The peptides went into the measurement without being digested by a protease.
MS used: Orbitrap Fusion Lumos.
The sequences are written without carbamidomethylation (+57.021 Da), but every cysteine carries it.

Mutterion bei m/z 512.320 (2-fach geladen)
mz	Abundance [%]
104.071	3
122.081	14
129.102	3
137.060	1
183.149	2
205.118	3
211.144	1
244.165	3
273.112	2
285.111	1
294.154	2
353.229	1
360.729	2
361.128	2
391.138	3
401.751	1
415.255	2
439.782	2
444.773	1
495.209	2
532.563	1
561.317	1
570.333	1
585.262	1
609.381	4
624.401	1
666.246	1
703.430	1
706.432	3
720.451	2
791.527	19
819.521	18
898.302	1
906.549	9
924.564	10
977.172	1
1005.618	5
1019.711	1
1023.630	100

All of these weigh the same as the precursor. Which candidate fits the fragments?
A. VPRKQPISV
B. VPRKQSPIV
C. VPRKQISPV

A, that is, VPRKQPISV.

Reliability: 99%
Identified fragments: 205.12 y2; 415.26 y4; 924.56 y8; 353.23 b3; 609.38 b5; 706.43 b6; 819.52 b7; 906.55 b8; 401.75 b7-17^2+; 444.77 b8-18^2+; 791.53 a7; 1023.63 parent; 720.45 int. PRKQPI